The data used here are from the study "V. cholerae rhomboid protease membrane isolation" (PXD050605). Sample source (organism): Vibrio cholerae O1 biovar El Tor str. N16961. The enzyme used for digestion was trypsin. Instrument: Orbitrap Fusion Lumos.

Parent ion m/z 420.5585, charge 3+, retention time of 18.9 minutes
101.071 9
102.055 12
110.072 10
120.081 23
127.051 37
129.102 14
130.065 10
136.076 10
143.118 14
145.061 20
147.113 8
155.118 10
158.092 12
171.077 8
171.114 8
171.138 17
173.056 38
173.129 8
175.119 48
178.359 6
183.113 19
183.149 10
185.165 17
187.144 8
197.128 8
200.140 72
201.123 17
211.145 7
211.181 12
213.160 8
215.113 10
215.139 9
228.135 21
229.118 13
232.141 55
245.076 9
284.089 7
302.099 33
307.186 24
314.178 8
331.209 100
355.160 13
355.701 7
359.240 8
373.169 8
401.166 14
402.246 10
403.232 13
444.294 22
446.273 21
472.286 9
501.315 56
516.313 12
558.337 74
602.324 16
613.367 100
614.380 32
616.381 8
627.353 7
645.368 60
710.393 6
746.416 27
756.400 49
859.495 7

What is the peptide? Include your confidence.
1) GDEVLTSGGLVGR 99%

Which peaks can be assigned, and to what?
ion	m/z
Imm-E	102.055
internal GL-CO	143.118
a2	145.061
y1-NH3	158.092
internal GL	171.114
b2	173.056
y1	175.119
internal VL-CO	185.165
internal LT-CO	187.144
internal LT-H2O	197.128
internal EV-CO	201.123
internal VL	213.160
y2-NH3	215.113
internal LT	215.139
internal GGL	228.135
internal EV	229.118
y2	232.141
internal DE	245.076
b3-H2O	284.089
b3	302.099
y3	331.209
a4	373.169
b4	401.166
y4	444.294
y5	501.315
y6	558.337
y7-H2O	627.353
y7	645.368
y8	746.416
y9	859.495

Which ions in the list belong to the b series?
b2, b3 and b4.

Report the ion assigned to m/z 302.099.
The m/z 302.099 peak is b3, meaning the first 3 residues (GDE), charge 1+.

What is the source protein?
Sec translocon accessory complex subunit YajC (VC_0742, Q9KTY8), residues 58 to 70.

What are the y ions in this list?
y1, y2, y3, y4, y5, y6, y7, y8 and y9.